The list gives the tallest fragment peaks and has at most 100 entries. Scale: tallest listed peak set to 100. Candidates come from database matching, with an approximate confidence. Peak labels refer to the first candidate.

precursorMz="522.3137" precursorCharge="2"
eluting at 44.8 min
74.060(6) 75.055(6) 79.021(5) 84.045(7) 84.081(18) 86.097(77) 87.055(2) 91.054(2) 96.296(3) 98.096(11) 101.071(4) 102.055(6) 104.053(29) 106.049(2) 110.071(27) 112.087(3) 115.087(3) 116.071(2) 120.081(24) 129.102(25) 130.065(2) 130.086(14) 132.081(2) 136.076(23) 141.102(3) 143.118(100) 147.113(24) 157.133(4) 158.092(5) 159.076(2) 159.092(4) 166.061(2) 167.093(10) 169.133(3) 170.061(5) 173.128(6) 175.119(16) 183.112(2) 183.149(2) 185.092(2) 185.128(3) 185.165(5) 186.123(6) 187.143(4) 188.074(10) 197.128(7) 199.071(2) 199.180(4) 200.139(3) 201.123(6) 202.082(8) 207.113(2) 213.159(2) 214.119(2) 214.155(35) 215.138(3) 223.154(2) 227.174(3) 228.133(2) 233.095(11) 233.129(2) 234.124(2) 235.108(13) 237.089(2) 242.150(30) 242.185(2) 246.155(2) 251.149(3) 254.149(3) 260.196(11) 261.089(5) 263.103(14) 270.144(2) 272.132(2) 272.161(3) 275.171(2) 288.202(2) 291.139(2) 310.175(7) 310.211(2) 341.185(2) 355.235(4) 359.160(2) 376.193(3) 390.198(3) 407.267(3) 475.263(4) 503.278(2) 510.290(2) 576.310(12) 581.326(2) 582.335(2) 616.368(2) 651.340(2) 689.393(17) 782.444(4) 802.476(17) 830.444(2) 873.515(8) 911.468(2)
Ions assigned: 175.12 [y1+]; 376.19 [y3+]; 475.26 [y4+]; 576.31 [y5+]; 689.39 [y6+]; 802.48 [y7+]; 873.52 [y8+]; 242.15 [b2+]; 355.24 [b3+]; 158.09 [y1-NH3+]; 272.13 [y2-NH3+]; 143.12 [a1+]; 214.16 [a2+]; 157.13 [internal AI-CO]; 173.13 [internal TV-CO]; 183.11 [internal TV-H2O]; 185.13 [internal AI]; 187.14 [internal LT-CO]; 197.13 [internal LT-H2O]; 199.18 [internal IL-CO]; 201.12 [internal TV]; 202.08 [internal SN]; 215.14 [internal LT]; 227.17 [internal IL]; 74.06 [T immonium]; 86.10 [L/I immonium]; 87.06 [N immonium]; 112.09 [R-NH3 immonium]
Peptide: (cam)-IAILTVSNR
ID confidence: 0.85
Modifications: carbamidomethylation on the N-terminus | Backbone bonds with an ion: 7 of 8 | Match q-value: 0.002 | Protein: Molybdenum cofactor biosynthesis protein B (moaB, P0AF00)

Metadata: Sample origin: Escherichia coli. The digestion used trypsin. The measurements used Q Exactive as the mass spectrometer and HCD for fragmentation.